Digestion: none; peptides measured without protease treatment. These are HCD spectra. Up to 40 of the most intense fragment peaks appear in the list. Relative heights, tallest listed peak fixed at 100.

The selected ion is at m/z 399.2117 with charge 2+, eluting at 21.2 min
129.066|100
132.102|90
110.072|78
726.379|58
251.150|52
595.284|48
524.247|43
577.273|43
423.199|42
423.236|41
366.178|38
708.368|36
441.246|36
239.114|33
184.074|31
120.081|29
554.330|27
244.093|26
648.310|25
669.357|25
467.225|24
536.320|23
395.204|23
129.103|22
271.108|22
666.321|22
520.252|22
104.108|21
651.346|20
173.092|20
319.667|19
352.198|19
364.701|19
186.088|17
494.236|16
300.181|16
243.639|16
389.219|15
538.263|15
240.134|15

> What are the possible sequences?
AGDLHTAL
Reliability: confident

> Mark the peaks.
132.10 = y_1+; 441.25 = y_4+; 554.33 = y_5+; 669.36 = y_6+; 726.38 = y_7+; 129.07 = b_2+; 244.09 = b_3+; 494.24 = b_5+; 595.28 = b_6+; 666.32 = b_7+; 423.24 = y_4-H2O+; 536.32 = y_5-H2O+; 651.35 = y_6-H2O+; 708.37 = y_7-H2O+; 577.27 = b_6-H2O+; 648.31 = b_7-H2O+; 173.09 = internal TA; 239.11 = internal HT; 251.15 = internal LH; 352.20 = internal LHT; 366.18 = internal DLH; 423.20 = internal GDLH; 467.23 = internal DLHT; 110.07 = immonium H

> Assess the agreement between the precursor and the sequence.
Calculated m/z: 399.2112; error: +1.2 ppm.

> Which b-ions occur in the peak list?
b2, b3, b5, b6 and b7.

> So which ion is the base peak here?
It is b_2+ at m/z 129.066: the first 2 residues (AG), charge 1+.